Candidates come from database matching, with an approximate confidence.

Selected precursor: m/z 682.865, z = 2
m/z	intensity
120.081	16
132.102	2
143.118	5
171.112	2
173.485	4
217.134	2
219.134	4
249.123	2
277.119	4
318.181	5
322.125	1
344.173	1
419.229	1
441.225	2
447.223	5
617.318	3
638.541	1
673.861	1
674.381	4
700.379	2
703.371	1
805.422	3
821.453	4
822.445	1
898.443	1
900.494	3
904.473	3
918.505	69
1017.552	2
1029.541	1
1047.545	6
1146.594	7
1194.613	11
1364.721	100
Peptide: GIFEPFGRIESI [confident]
Modified residues: none | Calculated mass: 1363.7136 Da | Bonds covered: 9 of 11 | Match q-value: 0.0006 | Protein: RNA-binding protein 39 (RBM39, Q14498) | Location: 268-279 | Measured neutral mass: 1363.715 Da | Stretches of unproven order: G1-I2, G7-R8
Peak assignments: 120.081 Imm-F | 132.102 y1 | 143.118 a2 | 171.112 b2 | 219.134 y2 | 249.123 internal FE-CO | 277.119 internal FE | 318.181 b3 | 419.229 a4 | 447.223 b4 | 617.318 b11++ | 673.861 p-H2O++ | 674.381 y6 | 700.379 internal PFGRIE | 821.453 y7 | 900.494 y8-H2O | 904.473 b8 | 918.505 y8 | 1017.552 b9 | 1029.541 y9-H2O | 1047.545 y9 | 1146.594 b10 | 1194.613 y10 | 1364.721 p

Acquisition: Sample source (organism): Homo sapiens. Sample details: run type: fraction series; strain: SK-N-MC expressing HLA-A*02:01; material: cells; health: Ewing sarcoma; treatment: untreated; extract: HLA class I peptides (bb7.2 immunoprecipitation); fraction: 10. No digest: the peptides were measured without adding a protease. MS/MS acquired on Orbitrap Fusion.